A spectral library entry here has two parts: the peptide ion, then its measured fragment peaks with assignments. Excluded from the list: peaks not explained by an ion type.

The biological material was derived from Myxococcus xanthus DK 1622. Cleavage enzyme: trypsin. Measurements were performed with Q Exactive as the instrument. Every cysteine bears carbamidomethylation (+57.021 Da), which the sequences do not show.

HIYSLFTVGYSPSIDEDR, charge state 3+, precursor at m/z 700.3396
157.0970: 0.10 internal VG
173.1287: 0.12 internal SL-28
175.1189: 0.53 y(1)
185.0923: 0.10 internal SP
201.1233: 0.19 internal SL
223.1555: 0.18 a(2)
251.1507: 0.19 b(2)
290.1440: 0.08 y(2)
416.1966: 0.27 y(7)^2
419.1894: 0.26 y(3)
422.7204: 0.27 b(7)-18^2
431.7252: 0.21 b(7)^2
534.2151: 0.11 y(4)
596.3185: 0.20 b(5)-18
614.3278: 0.31 b(5)
734.3290: 0.28 y(6)
761.3967: 0.24 b(6)
831.3854: 1.00 y(7)
844.4419: 0.39 b(7)-18
862.4466: 0.27 b(7)
918.4147: 0.52 y(8)
1018.5416: 0.24 b(9)
1081.4771: 0.23 y(9)
1138.4998: 0.49 y(10)
Posterior probability: 0.99

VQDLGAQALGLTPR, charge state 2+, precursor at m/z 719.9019
101.0713: 0.13 immonium Q
175.1190: 0.44 y(1)
211.1075: 0.29 b(2)-17
228.1342: 0.63 b(2)
244.0924: 0.38 internal QD
272.1717: 0.31 y(2)
343.1613: 0.92 b(3)
357.1773: 0.15 internal QDL
373.2193: 0.26 y(3)
543.3251: 0.41 y(5)
656.4084: 0.26 y(6)
727.4472: 0.37 y(7)
855.5030: 0.38 y(8)
926.5451: 0.23 y(9)
983.5629: 1.00 y(10)
1096.6455: 0.32 y(11)
1211.6747: 0.76 y(12)
Posterior probability: 0.99

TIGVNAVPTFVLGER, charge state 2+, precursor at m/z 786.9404
120.0811: 0.13 immonium F
129.1024: 0.10 internal GV-28
157.0972: 0.03 internal GV
175.1191: 0.10 y(1)
186.0874: 0.04 internal NA
187.1442: 0.36 a(2)
197.1284: 0.02 b(2)-18
215.1392: 0.17 b(2)
254.1494: 0.03 b(3)-18
271.1403: 0.06 internal GVN
272.1604: 0.26 b(3)
285.1558: 0.06 internal VNA
342.1771: 0.12 internal GVNA
343.2333: 0.08 a(4)
371.2295: 0.04 b(4)
468.2462: 0.06 b(5)-17
474.2680: 0.02 y(4)
538.2984: 0.09 b(6)-18
539.2861: 0.05 b(6)-17
556.3109: 0.05 b(6)
637.3726: 0.03 b(7)-18
918.5042: 1.00 y(8)
1017.5731: 0.16 y(9)
1088.6084: 0.12 y(10)
1202.6527: 0.26 y(11)
1358.7444: 0.14 y(13)
Posterior probability: 0.99

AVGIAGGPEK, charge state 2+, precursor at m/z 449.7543
70.0660: 0.44 immonium P
72.0816: 0.50 immonium V
84.0452: 0.12 immonium E-18
84.0815: 0.27 immonium K-17
86.0971: 0.71 immonium L/I
102.0555: 0.07 immonium E
129.1023: 0.38 y(1)-18
130.0863: 0.12 y(1)-17
143.1179: 1.00 a(2)
147.1128: 0.22 y(1)
155.0814: 0.05 internal GP
171.1128: 0.34 b(2)
228.1338: 0.15 b(3)
373.2096: 0.08 y(3)
430.2298: 0.05 y(4)
487.2524: 0.12 y(5)
558.2884: 0.28 y(6)
728.3934: 0.43 y(8)
Posterior probability: 0.99

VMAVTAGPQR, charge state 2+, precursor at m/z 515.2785
72.0817: 0.62 immonium V
101.0714: 0.10 immonium Q
104.0533: 0.16 immonium M
175.1192: 0.33 y(1)
203.1213: 1.00 a(2)
231.1163: 0.80 b(2)
272.1600: 0.23 internal AVT
302.1535: 0.48 b(3)
440.2265: 0.10 y(4)-17
457.2515: 0.29 y(4)
528.2891: 0.31 y(5)
629.3367: 0.78 y(6)
728.4031: 0.32 y(7)
799.4421: 0.92 y(8)
930.4836: 0.11 y(9)
Posterior probability: 0.99